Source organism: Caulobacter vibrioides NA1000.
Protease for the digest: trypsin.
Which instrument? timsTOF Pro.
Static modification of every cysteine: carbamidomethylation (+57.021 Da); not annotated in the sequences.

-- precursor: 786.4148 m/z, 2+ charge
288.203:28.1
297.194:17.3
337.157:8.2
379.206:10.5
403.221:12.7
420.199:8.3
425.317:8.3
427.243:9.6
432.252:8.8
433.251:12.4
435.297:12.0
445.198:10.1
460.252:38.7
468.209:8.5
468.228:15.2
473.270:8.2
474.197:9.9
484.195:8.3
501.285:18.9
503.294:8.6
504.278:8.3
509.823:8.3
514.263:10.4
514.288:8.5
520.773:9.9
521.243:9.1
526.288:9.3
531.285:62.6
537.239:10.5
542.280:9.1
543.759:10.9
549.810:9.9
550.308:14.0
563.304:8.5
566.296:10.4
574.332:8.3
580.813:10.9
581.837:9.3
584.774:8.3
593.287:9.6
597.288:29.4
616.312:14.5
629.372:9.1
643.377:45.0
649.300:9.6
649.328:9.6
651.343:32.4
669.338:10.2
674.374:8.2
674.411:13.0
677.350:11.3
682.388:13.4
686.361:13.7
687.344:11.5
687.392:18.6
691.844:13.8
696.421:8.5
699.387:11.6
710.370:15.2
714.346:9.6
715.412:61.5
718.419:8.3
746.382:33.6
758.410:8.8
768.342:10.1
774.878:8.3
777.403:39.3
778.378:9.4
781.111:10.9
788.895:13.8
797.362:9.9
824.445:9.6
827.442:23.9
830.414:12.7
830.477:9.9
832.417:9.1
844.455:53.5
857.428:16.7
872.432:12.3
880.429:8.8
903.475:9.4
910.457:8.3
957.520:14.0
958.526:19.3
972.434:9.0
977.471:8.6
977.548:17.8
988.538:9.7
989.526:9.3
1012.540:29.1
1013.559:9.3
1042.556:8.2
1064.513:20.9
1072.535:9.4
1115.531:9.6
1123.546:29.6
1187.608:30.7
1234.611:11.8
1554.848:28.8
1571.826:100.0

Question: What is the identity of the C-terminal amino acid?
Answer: Residue: arginine (R).

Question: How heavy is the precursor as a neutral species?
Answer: 1570.815 Da, from (m/z − 1.00728) × 2.

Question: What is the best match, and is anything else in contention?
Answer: LGTIDDLEALAGDLR (prob. 99%)

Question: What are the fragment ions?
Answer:
ion	m/z
y2	288.203
y4	460.252
y5-NH3	514.263
y5	531.285
b6-H2O	597.288
b7-H2O	710.370
y7	715.412
y8	844.455
b8	857.428
b9-H2O	910.457
parent	1571.826

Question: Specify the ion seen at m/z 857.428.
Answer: The peak at m/z 857.428 is b8: the first 8 residues (LGTIDDLE), charge 1+.

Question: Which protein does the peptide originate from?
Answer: Amylosucrase SucB (CCNA_01193, A0A0H3C6Q6), residues 142 to 156.

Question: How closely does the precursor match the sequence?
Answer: The calculated m/z is 786.4174, so the error is -3.3 ppm.

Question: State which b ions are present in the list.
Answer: b8.